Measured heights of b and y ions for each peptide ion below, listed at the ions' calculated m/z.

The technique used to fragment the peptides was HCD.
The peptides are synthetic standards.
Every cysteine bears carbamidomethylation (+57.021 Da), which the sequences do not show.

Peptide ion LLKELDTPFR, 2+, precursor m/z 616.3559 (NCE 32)
175.119(8) y1;227.175(10) b2;
322.187(1) y2;355.270(4) b3;
419.240(13) y3;484.313(21) b4;
503.272(94) y8 2+;520.288(57) y4;
559.814(19) y9 2+;597.397(4) b5;
635.315(30) y5;712.424(5) b6;
748.399(56) y6;813.472(1) b7;
877.441(100) y7;1005.536(53) y8;
1118.620(4) y9

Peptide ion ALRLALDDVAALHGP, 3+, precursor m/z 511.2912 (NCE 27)
173.092(3) y2;185.128(5) b2;
247.640(3) y5 2+;263.179(2) b5 2+;
283.158(9) y6 2+;310.151(27) y3;
319.721(3) b6 2+;332.692(4) y7 2+;
341.230(3) b3;377.235(7) b7 2+;
423.235(19) y4;434.748(33) b8 2+;
454.314(3) b4;484.282(8) b9 2+;
494.272(41) y5;519.801(2) b10 2+;
525.351(18) b5;565.309(100) y6;
638.435(14) b6;664.378(7) y7;
674.373(1) y13 2+;753.462(12) b7;
779.405(5) y8;868.489(87) b8;
894.432(3) y9;967.557(10) b9;
1038.594(1) b10

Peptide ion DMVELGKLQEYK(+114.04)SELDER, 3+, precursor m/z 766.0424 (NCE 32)
175.119(15) y1;247.075(100) b2;
304.162(84) y2;346.143(28) b3;
419.188(10) y3;475.186(17) b4;
495.746(6) y7 2+;532.273(14) y4;
577.278(4) y8 2+;588.270(4) b5;
645.291(3) b6;661.315(15) y5;
705.828(1) y10 2+;748.347(75) y6;
762.370(4) y11 2+;818.406(2) b13 2+;
826.418(12) y12 2+;854.929(42) y13 2+;
886.470(4) b8;911.471(31) y14 2+;
975.992(29) y15 2+;990.485(26) y7;
1014.529(3) b9;1025.526(19) y16 2+;
1143.571(4) b10;1153.548(23) y8;
1282.591(20) y9;1306.635(1) b11;
1410.650(21) y10;1523.734(14) y11

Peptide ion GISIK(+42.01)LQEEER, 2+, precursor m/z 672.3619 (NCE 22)
171.113(10) b2;175.119(7) y1;
258.145(14) b3;304.162(9) y2;
371.229(16) b4;433.204(13) y3;
487.251(22) y7 2+;541.334(19) b5;
543.793(34) y8 2+;562.247(25) y4;
587.309(100) y9 2+;643.851(2) y10 2+;
654.419(17) b6;690.305(51) y5;
782.477(9) b7;803.389(70) y6;
911.520(5) b8;973.495(68) y7;
1040.562(5) b9;1086.579(14) y8;
1169.605(4) b10;1173.611(21) y9

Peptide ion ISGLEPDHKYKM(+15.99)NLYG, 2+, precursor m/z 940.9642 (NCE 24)
239.103(3) y2;258.145(6) b3;
371.229(8) b4;500.271(20) b5;
691.332(26) y11 2+;712.351(6) b7;
741.360(5) y6;755.853(6) y12 2+;
765.375(12) b13 2+;821.917(100) b14 2+;
840.906(12) y14 2+;849.410(7) b8;
884.422(8) y15 2+;903.448(90) b15 2+;
904.423(6) y7;977.505(6) b9;
1032.518(6) y8;1169.577(12) y9;
1268.663(5) b11;1381.657(23) y11;
1510.699(4) y12

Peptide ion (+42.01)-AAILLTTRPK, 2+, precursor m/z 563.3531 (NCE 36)
185.092(25) b2;244.166(10) y2;
298.176(96) b3;358.227(3) y6 2+;
400.267(4) y3;411.260(27) b4;
414.769(7) y7 2+;471.311(4) y8 2+;
501.314(17) y4;506.829(3) y9 2+;
524.344(2) b5;602.362(72) y5;
715.446(100) y6;828.530(98) y7;
882.541(6) b8;941.614(8) y8;
1012.651(2) y9

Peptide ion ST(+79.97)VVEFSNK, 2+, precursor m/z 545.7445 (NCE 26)
147.113(9) y1;261.156(6) y2;
269.053(8) b2;348.188(12) y3;
362.187(3) y6 2+;368.122(3) b3;
411.721(1) y7 2+;467.190(2) b4;
495.256(27) y4;624.299(60) y5;
723.367(100) y6;822.436(28) y7

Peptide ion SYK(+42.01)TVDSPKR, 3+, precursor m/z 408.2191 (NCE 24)
175.119(3) y1;200.637(2) y3 2+;
244.153(10) y4 2+;251.103(9) b2;
301.666(2) y5 2+;351.201(5) y6 2+;
400.267(6) y3;401.725(36) y7 2+;
421.208(6) b3;486.777(100) y8 2+;
522.256(2) b4;568.309(9) y9 2+;
602.326(21) y5;701.394(14) y6;
802.442(9) y7

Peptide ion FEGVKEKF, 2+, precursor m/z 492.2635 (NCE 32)
166.086(48) y1;277.118(49) b2;
294.181(20) y2;334.140(16) b3;
354.208(9) y6 2+;409.724(32) b7 2+;
418.729(33) y7 2+;423.224(10) y3;
551.319(36) y4;690.346(14) b6;
707.409(100) y6;818.441(30) b7;
836.451(70) y7

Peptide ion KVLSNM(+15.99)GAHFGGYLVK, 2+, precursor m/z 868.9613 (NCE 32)
147.113(54) y1;228.171(21) b2;
246.181(52) y2;341.255(26) b3;
359.265(27) y3;428.287(6) b4;
477.745(11) b9 2+;522.329(8) y4;
524.782(4) y10 2+;542.330(8) b5;
551.279(10) b10 2+;579.350(12) y5;
579.790(8) b11 2+;598.300(5) y11 2+;
608.301(46) b12 2+;636.372(42) y6;
655.322(7) y12 2+;689.365(5) b6;
689.832(100) b13 2+;698.838(25) y13 2+;
746.387(83) b7;755.380(73) y14 2+;
783.440(43) y7;795.909(29) b15 2+;
804.914(19) y15 2+;817.424(10) b8;
920.499(45) y8;954.483(15) b9;
991.536(12) y9;1048.557(38) y10;
1101.551(8) b10;1158.572(6) b11;
1195.593(7) y11;1215.594(4) b12;
1309.636(11) y12;1378.657(13) b13;
1396.668(36) y13;1491.741(7) b14;
1509.752(15) y14

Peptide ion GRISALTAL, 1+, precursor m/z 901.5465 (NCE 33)
203.139(20) y2;214.130(100) b2;
304.187(20) y3;327.214(33) b3;
414.246(33) b4;417.271(13) y4;
485.283(40) b5;598.367(47) b6;
699.415(40) b7;770.452(87) b8;
844.525(20) y8

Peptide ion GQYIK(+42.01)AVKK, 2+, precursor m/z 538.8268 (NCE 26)
147.113(23) y1;186.087(71) b2;
275.208(18) y2;349.151(26) b3;
364.755(2) y6 2+;374.276(2) y3;
445.313(13) y4;446.287(54) y7 2+;
462.235(6) b4;510.316(3) y8 2+;
615.419(36) y5;632.340(3) b5;
703.377(7) b6;728.503(42) y6;
802.446(15) b7;891.566(100) y7

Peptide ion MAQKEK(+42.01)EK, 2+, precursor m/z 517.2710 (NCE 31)
147.113(19) y1;203.085(16) b2;
276.155(11) y2;416.232(14) y6 2+;
446.261(15) y3;451.751(100) y7 2+;
575.304(47) y4;703.398(45) y5;
831.457(35) y6;902.494(36) y7